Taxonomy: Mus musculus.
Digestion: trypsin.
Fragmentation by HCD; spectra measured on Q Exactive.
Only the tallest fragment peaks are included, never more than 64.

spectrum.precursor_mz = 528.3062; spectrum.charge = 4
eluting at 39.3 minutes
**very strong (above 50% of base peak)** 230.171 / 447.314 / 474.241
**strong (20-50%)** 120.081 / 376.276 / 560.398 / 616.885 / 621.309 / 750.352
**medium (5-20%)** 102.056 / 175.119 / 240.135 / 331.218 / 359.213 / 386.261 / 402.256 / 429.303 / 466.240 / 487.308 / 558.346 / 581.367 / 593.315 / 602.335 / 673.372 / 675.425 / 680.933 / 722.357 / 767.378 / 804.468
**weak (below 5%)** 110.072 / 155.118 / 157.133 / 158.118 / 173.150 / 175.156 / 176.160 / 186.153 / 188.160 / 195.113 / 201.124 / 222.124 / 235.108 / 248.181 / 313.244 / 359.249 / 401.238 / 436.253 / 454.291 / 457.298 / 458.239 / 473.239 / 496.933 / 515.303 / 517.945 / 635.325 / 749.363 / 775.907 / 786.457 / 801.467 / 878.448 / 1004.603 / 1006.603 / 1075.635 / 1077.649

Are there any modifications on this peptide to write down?
Yes: a TMT 6/10/11-plex tag on K5, a TMT 6/10/11-plex tag on K7 and a TMT 6/10/11-plex tag on K12.

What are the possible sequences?
EDFEK(+229.16)AK(+229.16)EDLAK(+229.16) (0.99)

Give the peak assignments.
tag ion = 230.171, y2 = 447.314, y1 = 376.276, y3 = 560.398, y7++ = 616.885, immonium F = 120.081, internal-AK(+229.16)ED = 673.372, y6++ = 581.367, a1 = 102.056, y2-H2O = 429.303, internal-K(+229.16)ED = 602.335, y4 = 675.425, b6-H2O++ = 466.240, y5 = 804.468, internal-EK(+229.16)A = 558.346, y5-H2O = 786.457, b7+++ = 436.253, b5 = 878.448, b9++ = 775.907, y1-NH3 = 359.249

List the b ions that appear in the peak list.
b5, b7 and b9.

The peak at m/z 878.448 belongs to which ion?
The peak at m/z 878.448 is assigned to b5, which represents the first 5 residues (EDFEK), charge 1+.

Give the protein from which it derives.
Myosin-4 (Myh4, Q5SX39), residues 858 to 869.

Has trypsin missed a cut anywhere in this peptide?
Uncut after K5 and K7; total 2.